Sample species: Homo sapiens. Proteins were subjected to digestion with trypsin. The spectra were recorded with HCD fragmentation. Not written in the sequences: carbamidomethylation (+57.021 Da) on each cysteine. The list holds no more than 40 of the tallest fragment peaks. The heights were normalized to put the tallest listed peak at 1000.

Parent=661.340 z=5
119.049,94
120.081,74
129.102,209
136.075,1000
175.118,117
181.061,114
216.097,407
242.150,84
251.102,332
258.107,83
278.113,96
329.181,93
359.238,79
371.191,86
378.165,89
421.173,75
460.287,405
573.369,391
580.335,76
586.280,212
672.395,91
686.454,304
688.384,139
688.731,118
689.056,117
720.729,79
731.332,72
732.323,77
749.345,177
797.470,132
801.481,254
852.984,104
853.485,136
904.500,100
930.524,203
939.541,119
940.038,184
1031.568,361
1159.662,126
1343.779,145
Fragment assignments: [(175.118, "y1"), (359.238, "y3"), (460.287, "y4"), (573.369, "y5"), (686.454, "y6"), (801.481, "y7"), (930.524, "y8"), (1031.568, "y9"), (1159.662, "y10"), (580.335, "y10^2+"), (1343.779, "y12"), (672.395, "y12^2+"), (797.470, "y14^2+"), (939.541, "y17^2+"), (688.384, "y20^3+"), (216.097, "b2"), (329.181, "b3"), (586.280, "b5"), (749.345, "b6"), (852.984, "y15-NH3^2+"), (731.332, "b6-H2O"), (732.323, "b6-NH3"), (242.150, "internal QI"), (258.107, "internal QE"), (278.113, "internal YN"), (371.191, "internal IQE"), (378.165, "internal YVD"), (421.173, "internal QEY"), (136.075, "immonium Y"), (853.485, "y15-NH3^2+ 13C"), (940.038, "y17^2+ 13C")]
Plausible peptides:
- SQIQEYVDYNGGAGVQHIALKTEDIITAIR | strong, 90%
Molecular formula: C145H232N40O48; Calculated monoisotopic mass: 3301.6943 Da; Matched intensity: 83%; Bonds covered: 17 of 29; Organism: Homo sapiens; Stretches of unproven order: S1-Q2, Q4-E5, V7-N10, G11-A13, G14-Q16, H17-I18, A19-L20, A28-I29